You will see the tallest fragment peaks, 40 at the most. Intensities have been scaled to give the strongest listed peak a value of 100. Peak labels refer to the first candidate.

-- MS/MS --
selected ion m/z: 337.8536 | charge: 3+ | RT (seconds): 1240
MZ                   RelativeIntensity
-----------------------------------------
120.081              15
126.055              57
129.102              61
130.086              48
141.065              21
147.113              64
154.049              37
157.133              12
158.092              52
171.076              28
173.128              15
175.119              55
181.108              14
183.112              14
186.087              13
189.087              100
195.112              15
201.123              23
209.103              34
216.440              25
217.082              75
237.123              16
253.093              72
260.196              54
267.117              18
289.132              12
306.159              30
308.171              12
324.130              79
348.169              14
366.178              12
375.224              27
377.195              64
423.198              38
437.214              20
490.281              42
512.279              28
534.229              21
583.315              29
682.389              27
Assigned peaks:
ion	m/z
y1 +K	147.113
y2 +L	260.196
y3 +D	375.224
y4 +H	512.279
y5 +A	583.315
y6 +V	682.389
b2 +LS	201.123
y1-18	129.102
y1-17	130.086
b2-18	183.112
a2	173.128
int. VAH	308.171
int. AHD	324.130
int. HDL	366.178
int. VAHD	423.198
int. EVAH	437.214
Peptide matches:
- LSEVAHDLK | 99%
Modifications: none; Calculated monoisotopic mass: 1010.5397 Da; Share of listed intensity explained: 39%; Backbone bonds with an ion: 7 of 8; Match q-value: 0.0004; Protein's organism: Proteus mirabilis; Order not fixed by the main ion series: L1-S2

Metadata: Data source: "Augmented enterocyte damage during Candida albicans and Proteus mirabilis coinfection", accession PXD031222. The study's record names Candida albicans and Proteus mirabilis HI4320. Protease: trypsin. For these measurements the instrument was Q Exactive HF.